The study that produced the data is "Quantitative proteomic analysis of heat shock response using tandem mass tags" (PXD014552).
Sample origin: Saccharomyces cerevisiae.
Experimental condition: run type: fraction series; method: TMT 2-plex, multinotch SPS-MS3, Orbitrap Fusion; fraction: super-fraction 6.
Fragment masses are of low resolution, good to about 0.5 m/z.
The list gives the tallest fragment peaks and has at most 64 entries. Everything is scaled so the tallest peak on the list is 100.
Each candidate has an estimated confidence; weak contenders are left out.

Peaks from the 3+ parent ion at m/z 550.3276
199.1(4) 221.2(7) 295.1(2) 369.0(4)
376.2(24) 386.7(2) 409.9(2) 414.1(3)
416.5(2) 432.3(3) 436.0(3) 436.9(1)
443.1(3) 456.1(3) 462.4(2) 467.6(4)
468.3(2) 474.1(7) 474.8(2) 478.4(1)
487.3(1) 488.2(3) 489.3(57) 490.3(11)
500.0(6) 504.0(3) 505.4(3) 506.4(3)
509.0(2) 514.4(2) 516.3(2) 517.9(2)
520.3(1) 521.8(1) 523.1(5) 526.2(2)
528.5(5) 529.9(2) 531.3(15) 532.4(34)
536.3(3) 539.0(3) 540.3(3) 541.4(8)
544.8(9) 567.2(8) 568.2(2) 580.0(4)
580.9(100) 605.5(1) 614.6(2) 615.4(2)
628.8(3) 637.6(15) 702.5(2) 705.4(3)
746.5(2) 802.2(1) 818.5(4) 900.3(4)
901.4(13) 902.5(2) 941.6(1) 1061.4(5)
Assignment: [+229.1629]-VIEMK[+114.0429]DTIK[+229.1629] (possible)
Peak identities:
376.2: y1+
489.3: y2+
705.4: y4+
702.5: b4+
580.9: b7++
637.6: b8++
531.3: y6-NH3++ or y6-H2O++
490.3: y2+ isotope